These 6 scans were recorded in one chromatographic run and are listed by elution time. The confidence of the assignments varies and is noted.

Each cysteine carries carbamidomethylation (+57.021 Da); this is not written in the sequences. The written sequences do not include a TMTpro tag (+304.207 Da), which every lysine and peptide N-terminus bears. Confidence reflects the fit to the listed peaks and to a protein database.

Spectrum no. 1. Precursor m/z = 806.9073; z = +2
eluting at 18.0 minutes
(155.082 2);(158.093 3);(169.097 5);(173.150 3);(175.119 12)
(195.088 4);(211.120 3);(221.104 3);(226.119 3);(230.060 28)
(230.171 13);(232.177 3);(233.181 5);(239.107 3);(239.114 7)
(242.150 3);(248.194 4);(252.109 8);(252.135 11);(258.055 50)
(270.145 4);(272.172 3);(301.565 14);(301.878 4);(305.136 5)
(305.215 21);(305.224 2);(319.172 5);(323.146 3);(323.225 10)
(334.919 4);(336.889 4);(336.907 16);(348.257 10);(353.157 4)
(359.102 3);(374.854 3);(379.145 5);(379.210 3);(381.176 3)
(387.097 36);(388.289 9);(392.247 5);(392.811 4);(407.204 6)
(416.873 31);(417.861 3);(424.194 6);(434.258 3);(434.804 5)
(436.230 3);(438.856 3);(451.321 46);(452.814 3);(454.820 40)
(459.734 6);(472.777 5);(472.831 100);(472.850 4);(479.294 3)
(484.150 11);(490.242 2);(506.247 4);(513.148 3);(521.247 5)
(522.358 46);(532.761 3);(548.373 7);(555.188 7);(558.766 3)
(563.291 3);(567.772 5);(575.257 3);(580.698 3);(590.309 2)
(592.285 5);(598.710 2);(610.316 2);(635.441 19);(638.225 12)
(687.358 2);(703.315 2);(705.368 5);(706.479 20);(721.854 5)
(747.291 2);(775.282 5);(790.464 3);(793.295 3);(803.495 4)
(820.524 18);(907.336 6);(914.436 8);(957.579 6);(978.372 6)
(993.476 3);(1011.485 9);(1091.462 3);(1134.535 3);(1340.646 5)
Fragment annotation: {"451.321": "y(1)", "522.358": "y(2)", "305.215": "whole tag", "635.441": "y(3)", "978.372": "b(5)", "392.247": "b(1)", "567.772": "y(6) 2+", "1091.462": "b(6)", "532.761": "b(7)-H3PO4 2+", "1134.535": "y(6)", "558.766": "y(6)-H2O 2+", "993.476": "b(6)-H3PO4", "490.242": "y(5)-H2O 2+"}
Proposed peptide: SSHT[+79.9663]T[+79.9663]IAK
Estimated confidence: low, 55%
Alternatives: SS[+79.9663]HT[+79.9663]TIAK - very low, 30%; SS[+79.9663]HTT[+79.9663]IAK - very low, 10%
Too few site-determining ions to place the modification firmly.

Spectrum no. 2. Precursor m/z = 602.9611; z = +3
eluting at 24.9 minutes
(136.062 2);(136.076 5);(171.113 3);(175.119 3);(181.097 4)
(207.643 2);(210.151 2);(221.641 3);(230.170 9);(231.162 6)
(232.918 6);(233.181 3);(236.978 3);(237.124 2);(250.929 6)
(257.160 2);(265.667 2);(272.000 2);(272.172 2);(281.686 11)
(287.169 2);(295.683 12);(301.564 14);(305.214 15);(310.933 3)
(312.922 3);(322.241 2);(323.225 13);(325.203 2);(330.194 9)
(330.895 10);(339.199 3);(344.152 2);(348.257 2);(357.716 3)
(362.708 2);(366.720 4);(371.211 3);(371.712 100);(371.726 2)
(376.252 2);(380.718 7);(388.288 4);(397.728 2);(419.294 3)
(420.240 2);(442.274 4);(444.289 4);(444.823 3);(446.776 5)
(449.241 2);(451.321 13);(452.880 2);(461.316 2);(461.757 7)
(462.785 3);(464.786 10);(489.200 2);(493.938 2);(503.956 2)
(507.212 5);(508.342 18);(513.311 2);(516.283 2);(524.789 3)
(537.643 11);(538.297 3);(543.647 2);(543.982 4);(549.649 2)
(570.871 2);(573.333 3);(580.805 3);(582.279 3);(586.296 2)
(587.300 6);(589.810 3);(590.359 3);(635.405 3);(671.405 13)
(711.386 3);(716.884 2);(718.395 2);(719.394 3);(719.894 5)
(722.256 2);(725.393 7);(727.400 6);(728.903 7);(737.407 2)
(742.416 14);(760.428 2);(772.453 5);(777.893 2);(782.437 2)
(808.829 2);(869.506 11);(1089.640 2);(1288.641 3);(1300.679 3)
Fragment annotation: {"508.342": "y(2)", "305.214": "whole tag", "671.405": "y(3)", "451.321": "y(1)", "295.683": "b(2) 2+", "869.506": "y(5)", "330.194": "b(3)-H3PO4 2+", "231.162": "b(1) 2+", "136.076": "imm. Y", "772.453": "y(4)", "573.333": "b(2)-NH3", "590.359": "b(2)", "287.169": "b(2)-NH3 2+", "461.316": "b(1)"}
Proposed peptide: RES[+79.9663]T[+79.9663]PTYGK
Estimated confidence: high, 85%
Alternatives: RES[+79.9663]TPT[+79.9663]YGK - very low, 10%; REST[+79.9663]PT[+79.9663]YGK - very low, 5%
Too few site-determining ions to place the modification firmly.

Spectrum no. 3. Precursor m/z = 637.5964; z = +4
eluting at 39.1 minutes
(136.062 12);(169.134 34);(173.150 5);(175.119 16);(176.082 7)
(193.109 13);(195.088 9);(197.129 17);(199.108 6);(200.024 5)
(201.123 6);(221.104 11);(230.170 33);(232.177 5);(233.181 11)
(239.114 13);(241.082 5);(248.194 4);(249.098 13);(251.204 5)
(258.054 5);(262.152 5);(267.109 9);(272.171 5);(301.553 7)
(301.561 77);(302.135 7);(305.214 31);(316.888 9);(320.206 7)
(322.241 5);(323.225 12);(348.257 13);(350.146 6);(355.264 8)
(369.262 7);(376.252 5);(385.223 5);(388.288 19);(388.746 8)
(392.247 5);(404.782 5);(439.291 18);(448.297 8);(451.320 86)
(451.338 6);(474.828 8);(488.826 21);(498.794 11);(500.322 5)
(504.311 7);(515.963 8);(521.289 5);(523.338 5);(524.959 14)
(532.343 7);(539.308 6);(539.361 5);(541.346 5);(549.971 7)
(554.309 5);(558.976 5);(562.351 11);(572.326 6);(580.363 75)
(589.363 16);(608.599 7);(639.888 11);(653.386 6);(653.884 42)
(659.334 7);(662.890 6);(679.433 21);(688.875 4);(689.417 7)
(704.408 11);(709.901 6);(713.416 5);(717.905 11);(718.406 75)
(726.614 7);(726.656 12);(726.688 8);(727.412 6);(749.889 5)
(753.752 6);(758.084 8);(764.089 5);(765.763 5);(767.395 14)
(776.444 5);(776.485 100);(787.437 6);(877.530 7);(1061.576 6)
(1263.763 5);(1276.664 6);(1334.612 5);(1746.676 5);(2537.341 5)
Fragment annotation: {"776.485": "y(4)", "451.320": "y(1)", "580.363": "y(2)", "718.406": "b(8)-H3PO4 2+", "653.884": "b(7)-H3PO4 2+", "169.134": "int. PV-CO", "305.214": "whole tag", "679.433": "y(3)", "488.826": "b(4)-H3PO4 2+", "439.291": "b(3)-H3PO4 2+", "197.129": "int. PV", "589.363": "b(6)-H3PO4 2+", "767.395": "b(8) 2+", "239.114": "int. HT", "249.098": "int. EH-H2O", "221.104": "int. HT-H2O", "562.351": "y(2)-H2O", "498.794": "y(6)-H2O 2+", "267.109": "int. EH", "388.746": "y(4) 2+", "532.343": "b(5)-H3PO4 2+", "877.530": "y(5)", "369.262": "b(1) 2+", "199.108": "int. TP", "572.326": "y(7) 2+", "404.782": "b(2) 2+"}
Proposed peptide: KAS[+79.9663]VSNEEHTPVEK
Estimated confidence: very high, 98%

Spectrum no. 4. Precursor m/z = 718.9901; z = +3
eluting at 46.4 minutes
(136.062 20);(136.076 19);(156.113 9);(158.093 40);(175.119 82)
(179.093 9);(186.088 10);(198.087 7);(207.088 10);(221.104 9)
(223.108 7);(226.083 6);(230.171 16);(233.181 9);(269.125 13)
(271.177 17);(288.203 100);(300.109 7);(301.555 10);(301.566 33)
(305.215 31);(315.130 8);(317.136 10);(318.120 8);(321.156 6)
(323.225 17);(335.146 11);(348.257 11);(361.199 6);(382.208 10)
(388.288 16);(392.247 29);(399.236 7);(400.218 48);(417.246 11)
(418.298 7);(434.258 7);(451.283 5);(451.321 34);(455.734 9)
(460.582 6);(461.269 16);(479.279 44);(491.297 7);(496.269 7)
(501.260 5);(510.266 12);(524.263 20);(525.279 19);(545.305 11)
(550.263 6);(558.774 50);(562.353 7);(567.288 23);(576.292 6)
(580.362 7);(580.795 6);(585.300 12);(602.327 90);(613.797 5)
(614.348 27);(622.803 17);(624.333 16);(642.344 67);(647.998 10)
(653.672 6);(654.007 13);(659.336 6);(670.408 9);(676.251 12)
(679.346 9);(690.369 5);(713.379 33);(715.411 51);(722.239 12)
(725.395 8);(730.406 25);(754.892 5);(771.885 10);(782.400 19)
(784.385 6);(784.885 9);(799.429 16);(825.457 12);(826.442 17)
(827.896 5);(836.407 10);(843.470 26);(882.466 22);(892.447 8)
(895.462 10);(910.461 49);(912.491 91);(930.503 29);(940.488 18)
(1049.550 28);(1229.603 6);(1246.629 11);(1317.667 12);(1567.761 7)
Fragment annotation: {"288.203": "y(2)", "912.491": "y(8)-H3PO4", "602.327": "y(5)", "175.119": "y(1)", "642.344": "b(3)", "715.411": "y(6)", "910.461": "b(6)-H3PO4", "400.218": "y(3)-NH3", "479.279": "b(2)", "158.093": "y(1)-NH3", "713.379": "b(4)", "305.215": "whole tag", "392.247": "b(1)", "1049.550": "y(9)-H3PO4", "614.348": "a(3)", "843.470": "y(7)", "524.263": "b(7)-H3PO4 2+", "136.076": "imm. Y", "782.400": "b(5)-H3PO4", "525.279": "y(9)-H3PO4 2+", "826.442": "y(7)-NH3", "271.177": "y(2)-NH3", "461.269": "b(2)-H2O", "624.333": "b(3)-H2O", "825.457": "y(7)-H2O", "585.300": "y(5)-NH3", "417.246": "y(3)", "545.305": "y(4)", "186.088": "int. GQ", "315.130": "int. GQE", "399.236": "y(3)-H2O", "451.283": "a(2)"}
Proposed peptide: SSYAS[+79.9663]QHS[+79.9663]QLGQELR
Estimated confidence: very high, 99%

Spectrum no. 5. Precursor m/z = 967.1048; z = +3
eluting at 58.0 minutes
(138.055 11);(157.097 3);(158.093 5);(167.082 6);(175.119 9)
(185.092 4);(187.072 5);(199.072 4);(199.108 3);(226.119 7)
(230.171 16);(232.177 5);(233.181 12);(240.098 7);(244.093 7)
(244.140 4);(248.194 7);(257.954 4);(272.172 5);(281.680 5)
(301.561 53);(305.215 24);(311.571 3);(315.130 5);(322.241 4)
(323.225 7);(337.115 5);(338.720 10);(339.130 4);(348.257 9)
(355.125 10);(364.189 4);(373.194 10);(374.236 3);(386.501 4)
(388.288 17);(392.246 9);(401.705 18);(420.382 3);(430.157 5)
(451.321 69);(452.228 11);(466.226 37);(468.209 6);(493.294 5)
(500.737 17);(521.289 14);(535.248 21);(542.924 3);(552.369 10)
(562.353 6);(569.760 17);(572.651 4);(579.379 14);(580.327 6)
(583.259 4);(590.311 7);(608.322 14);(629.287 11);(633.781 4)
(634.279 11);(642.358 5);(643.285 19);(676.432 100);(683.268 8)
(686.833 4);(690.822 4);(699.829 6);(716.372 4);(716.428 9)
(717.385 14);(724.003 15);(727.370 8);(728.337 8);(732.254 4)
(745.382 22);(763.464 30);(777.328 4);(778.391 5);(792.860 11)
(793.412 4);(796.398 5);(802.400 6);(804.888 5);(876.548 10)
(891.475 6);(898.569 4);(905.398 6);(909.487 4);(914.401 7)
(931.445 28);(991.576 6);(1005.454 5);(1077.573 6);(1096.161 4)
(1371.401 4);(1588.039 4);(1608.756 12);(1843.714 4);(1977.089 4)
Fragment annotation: {"676.432": "y(3)", "451.321": "y(1)", "466.226": "b(6) 2+", "763.464": "y(4)", "931.445": "b(6)", "305.215": "whole tag", "745.382": "b(4)", "401.705": "b(5) 2+", "500.737": "b(7)-H3PO4 2+", "717.385": "a(4)", "608.322": "b(3)", "521.289": "b(2)", "579.379": "y(2)", "876.548": "y(5)", "373.194": "b(4) 2+", "338.720": "y(3) 2+", "392.246": "b(1)", "727.370": "b(4)-H2O", "244.093": "int. QD", "590.311": "b(3)-H2O", "226.119": "int. PQ", "802.400": "b(5)", "991.576": "y(6)", "167.082": "int. SP-H2O", "580.327": "a(3)", "562.353": "y(2)-NH3", "493.294": "a(2)", "281.680": "y(2)-NH3 2+", "315.130": "int. GEQ", "430.157": "int. GEQD", "187.072": "int. GE", "777.328": "b(12)-H3PO4 2+", "364.189": "b(4)-H2O 2+", "185.092": "int. SP", "732.254": "b(10)-H2O 2+", "157.097": "int. SP-CO"}
Proposed peptide: SESHGES[+79.9663]SS[+79.9663]ELGEQDLSPQK
Estimated confidence: low, 55%
Alternatives: SESHGES[+79.9663]S[+79.9663]SELGEQDLSPQK - low, 40%
Too few site-determining ions to place the modification firmly.

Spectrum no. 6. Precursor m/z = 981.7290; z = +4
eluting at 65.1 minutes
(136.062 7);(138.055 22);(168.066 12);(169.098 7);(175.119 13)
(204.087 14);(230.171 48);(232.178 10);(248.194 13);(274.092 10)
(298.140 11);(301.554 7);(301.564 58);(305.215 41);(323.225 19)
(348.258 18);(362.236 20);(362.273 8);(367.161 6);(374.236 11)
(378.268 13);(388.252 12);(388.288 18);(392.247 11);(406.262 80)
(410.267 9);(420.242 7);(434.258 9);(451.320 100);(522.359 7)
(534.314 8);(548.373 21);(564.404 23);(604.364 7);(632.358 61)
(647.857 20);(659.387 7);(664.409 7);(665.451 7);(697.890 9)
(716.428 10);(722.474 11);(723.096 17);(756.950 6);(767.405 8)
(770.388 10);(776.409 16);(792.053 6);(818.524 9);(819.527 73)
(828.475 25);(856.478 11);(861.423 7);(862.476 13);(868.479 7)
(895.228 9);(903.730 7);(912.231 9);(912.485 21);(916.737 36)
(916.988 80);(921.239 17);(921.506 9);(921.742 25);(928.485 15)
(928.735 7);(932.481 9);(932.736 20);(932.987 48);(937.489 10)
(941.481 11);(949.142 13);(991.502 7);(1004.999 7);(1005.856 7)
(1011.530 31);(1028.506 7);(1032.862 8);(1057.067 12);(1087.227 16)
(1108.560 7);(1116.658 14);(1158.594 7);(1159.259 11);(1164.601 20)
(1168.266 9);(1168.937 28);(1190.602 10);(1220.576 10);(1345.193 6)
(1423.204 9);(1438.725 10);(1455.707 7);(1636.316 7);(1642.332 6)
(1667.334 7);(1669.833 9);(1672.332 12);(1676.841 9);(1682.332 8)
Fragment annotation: {"451.320": "y(1)", "406.262": "b(1)", "819.527": "y(5)", "632.358": "b(3)", "305.215": "whole tag", "828.475": "y(14) 2+", "564.404": "y(2)", "1116.658": "y(8)", "378.268": "a(1)", "722.474": "y(4)", "298.140": "int. PAE", "410.267": "y(5) 2+", "534.314": "b(7)-H3PO4 2+", "604.364": "a(3)", "665.451": "y(3)"}
Proposed peptide: TPEPLS[+79.9663]RTGS[+79.9663]QEGTSM[+15.9949]EGSRPAAPAEPGTLK
Estimated confidence: very low, 25%
Alternatives: TPEPLS[+79.9663]RTGSQEGTS[+79.9663]M[+15.9949]EGSRPAAPAEPGTLK - very low, 25%; TPEPLS[+79.9663]RTGSQEGT[+79.9663]SM[+15.9949]EGSRPAAPAEPGTLK - very low, 15%; TPEPLS[+79.9663]RT[+79.9663]GSQEGTSM[+15.9949]EGSRPAAPAEPGTLK - very low, 15%; something unlisted - very low, 20%
Too few site-determining ions to place the modification firmly.

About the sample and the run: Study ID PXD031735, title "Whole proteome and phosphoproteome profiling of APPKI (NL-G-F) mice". This sample is of Mus musculus origin. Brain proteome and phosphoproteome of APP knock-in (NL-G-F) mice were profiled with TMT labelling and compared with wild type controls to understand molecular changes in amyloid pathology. The sample: material: brain. Cleaved with trypsin. Acquired on Q Exactive HF with HCD.